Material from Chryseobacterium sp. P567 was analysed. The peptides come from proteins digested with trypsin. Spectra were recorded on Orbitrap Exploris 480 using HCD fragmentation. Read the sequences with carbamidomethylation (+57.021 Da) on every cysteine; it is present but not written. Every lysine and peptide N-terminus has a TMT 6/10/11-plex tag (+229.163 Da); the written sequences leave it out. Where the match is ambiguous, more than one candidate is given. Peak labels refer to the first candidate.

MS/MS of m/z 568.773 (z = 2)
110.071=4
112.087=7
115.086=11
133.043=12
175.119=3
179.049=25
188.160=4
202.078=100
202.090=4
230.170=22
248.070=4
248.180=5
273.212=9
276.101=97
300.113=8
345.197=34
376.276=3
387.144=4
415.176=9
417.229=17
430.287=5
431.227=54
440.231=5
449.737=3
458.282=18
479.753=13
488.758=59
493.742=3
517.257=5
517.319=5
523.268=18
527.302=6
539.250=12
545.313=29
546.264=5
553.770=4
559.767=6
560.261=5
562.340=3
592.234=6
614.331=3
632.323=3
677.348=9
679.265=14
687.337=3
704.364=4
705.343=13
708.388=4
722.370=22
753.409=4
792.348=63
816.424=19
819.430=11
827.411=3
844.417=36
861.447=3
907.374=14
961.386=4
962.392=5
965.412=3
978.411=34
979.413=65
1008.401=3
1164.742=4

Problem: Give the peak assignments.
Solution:
179.049: y1 +C
276.101: y2 +P
592.234: y4 +CR
679.265: y5 +S
792.348: y6 +L
345.197: b1 +D
458.282: b2 +L
545.313: b3 +S
705.343: b4 +C
861.447: b5 +R
431.227: b5^2
479.753: b6^2 +P
415.176: y3-NH3
527.302: b3-H2O
687.337: b4-H2O
844.417: b5-NH3
430.287: a2
517.319: a3
677.348: a4
559.767: precursor-H2O^2
560.261: precursor-NH3^2
248.070: int. SC
517.257: int. LSCR
112.087: immonium R-NH3
133.043: immonium C(cam)
230.170: intact tag

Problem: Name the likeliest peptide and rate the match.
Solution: DLSCRPC [99%]

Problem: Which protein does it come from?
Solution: Glycosyl transferase (EU348_18960, A0A411DUD3, Chryseobacterium indologenes), residues 271 to 277.